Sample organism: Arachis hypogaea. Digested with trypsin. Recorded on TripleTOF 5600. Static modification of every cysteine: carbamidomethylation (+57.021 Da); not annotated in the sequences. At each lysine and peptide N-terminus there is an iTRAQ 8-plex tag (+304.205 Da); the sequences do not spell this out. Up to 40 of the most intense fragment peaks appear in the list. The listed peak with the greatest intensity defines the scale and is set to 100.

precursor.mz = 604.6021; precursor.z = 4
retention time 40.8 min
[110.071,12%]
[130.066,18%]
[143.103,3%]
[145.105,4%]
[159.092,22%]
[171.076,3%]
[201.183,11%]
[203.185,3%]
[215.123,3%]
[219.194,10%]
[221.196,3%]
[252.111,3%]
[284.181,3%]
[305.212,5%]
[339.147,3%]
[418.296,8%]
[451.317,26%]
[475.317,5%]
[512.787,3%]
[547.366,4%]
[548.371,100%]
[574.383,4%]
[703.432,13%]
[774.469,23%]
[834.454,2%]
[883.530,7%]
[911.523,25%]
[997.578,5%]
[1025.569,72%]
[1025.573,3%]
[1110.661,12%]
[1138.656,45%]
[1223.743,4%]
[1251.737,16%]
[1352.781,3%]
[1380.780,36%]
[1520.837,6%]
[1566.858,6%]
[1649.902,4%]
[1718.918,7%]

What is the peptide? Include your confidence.
LGVEAHNIIEWTSIPK - secure

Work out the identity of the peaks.
y2 548.371 | b7 1025.569 | b8 1138.656 | b10 1380.780 | y1 451.317 | b6 911.523 | b5 774.469 | immonium W 159.092 | b9 1251.737 | b4 703.432 | a8 1110.661 | immonium H 110.071 | b1 418.296 | a6 883.530 | b11 1566.858 | b2 475.317 | a7 997.578 | cleaved tag 305.212 | b12-H2O 1649.902 | b3 574.383 | a9 1223.743 | HN internal 252.111 | a10 1352.781 | b12++ 834.454

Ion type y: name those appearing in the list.
y1 and y2.

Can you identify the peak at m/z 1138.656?
It is b8 at m/z 1138.656: the first 8 residues (LGVEAHNI), charge 1+.